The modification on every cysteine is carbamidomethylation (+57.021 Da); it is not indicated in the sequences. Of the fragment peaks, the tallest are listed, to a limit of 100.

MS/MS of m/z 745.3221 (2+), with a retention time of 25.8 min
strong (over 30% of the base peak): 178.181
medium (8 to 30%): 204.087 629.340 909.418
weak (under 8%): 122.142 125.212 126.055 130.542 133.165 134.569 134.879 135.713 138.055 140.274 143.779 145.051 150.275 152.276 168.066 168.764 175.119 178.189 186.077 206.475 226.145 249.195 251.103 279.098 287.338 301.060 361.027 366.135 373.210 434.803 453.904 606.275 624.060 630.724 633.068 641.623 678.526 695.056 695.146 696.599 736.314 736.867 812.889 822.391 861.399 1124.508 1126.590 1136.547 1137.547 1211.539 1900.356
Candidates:
1. DYSSQSSTSSSPEK, probability 0.90
Elemental formula: C59H92N16O29; Calculated monoisotopic mass: 1488.6216 Da; Mass error: +5.4 ppm; Intensity explained: 18%; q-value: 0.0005
Matched peaks:
373.21: y(3) +PEK
822.39: y(8)
909.42: y(9) +S
1124.51: y(11) +SQ
1211.54: y(12) +S
606.28: y(12)^2
279.10: b(2) +DY
366.14: b(3) +S
251.10: a(2)
736.31: precursor-H2O^2

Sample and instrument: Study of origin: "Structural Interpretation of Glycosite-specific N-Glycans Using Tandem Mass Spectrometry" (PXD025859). Sample conditions: organism: Mus musculus; material: brain; treatment: fucosidase. Digested with trypsin. Precursors were fragmented using HCD; instrument: Orbitrap Fusion Lumos.